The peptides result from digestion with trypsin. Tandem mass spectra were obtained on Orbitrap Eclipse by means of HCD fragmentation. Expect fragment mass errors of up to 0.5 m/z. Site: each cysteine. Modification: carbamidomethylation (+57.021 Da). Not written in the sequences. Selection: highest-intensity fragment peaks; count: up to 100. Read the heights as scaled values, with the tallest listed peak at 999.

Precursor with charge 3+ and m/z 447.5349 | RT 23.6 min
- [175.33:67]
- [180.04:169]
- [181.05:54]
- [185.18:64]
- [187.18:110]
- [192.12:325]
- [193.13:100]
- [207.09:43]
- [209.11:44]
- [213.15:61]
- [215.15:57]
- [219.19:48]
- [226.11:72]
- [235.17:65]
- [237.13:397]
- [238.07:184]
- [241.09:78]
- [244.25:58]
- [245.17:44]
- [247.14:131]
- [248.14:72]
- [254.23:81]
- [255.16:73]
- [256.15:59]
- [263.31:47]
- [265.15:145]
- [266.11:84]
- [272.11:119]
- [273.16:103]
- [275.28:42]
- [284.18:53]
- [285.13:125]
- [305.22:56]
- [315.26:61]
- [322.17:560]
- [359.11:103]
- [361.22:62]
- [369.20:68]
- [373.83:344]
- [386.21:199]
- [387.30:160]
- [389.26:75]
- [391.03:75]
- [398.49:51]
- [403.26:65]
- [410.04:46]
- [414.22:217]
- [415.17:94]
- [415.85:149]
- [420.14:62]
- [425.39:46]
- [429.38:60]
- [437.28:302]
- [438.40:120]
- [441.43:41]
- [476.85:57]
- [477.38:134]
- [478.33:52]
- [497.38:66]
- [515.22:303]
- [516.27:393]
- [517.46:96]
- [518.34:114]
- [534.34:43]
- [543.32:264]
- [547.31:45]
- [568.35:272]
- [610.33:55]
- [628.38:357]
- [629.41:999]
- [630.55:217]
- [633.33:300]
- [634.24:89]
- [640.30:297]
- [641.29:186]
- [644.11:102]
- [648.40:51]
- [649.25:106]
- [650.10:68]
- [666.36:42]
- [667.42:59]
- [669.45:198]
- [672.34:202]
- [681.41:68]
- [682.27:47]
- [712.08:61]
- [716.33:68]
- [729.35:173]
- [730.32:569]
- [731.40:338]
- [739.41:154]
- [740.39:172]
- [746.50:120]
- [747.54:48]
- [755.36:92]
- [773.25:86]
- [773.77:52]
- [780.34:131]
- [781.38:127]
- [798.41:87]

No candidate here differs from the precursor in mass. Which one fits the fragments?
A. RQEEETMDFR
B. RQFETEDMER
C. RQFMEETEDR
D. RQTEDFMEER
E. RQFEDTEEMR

The answer is A, RQEEETMDFR. Series b and y, matched ions: 15 for A, 5 for B, 4 for C, 9 for D and 6 for E.

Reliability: 0.99
Peaks accounted for:
y2-NH3	305.22
y2	322.17
a3	386.21
b3	414.22
y3	437.28
y3+i	438.40
b4	543.32
y4	568.35
y5	669.45
b5	672.34
b6-H2O	755.36
y6	798.41